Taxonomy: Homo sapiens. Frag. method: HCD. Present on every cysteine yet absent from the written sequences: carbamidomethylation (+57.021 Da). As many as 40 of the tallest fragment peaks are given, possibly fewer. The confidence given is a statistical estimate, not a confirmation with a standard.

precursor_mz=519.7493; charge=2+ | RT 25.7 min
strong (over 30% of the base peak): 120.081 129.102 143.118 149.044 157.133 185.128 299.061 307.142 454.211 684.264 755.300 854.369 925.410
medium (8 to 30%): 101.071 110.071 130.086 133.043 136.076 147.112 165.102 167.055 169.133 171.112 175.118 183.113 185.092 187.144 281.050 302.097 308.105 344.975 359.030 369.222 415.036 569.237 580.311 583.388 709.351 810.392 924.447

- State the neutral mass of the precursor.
  Take the m/z, subtract 1.00728, multiply what remains by 2, and you get 1037.484 Da.

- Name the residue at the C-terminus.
  It is lysine (K).

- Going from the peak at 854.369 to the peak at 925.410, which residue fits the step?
  The spacing comes out at 71.041. That corresponds to alanine (A), residue mass 71.037.

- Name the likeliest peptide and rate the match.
  IAVADDFCK 0.99

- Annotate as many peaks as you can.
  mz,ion
120.081,Imm-F
129.102,y1-H2O
130.086,y1-NH3
133.043,Imm-C(cam)
143.118,internal AV-CO
147.112,y1
157.133,a2
171.112,internal AV
185.128,b2
302.097,internal ADD
307.142,y2
308.105,internal FC
454.211,y3
569.237,y4
684.264,y5
755.300,y6
854.369,y7
925.410,y8

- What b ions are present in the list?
  b2.

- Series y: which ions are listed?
  y1, y2, y3, y4, y5, y6, y7 and y8.

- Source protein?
  Echinoderm microtubule-associated protein-like 4 (EML4, Q9HC35), residues 804 to 812.

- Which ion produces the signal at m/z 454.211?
  m/z 454.211 corresponds to y3, i.e. the last 3 residues (FCK), charge 1+.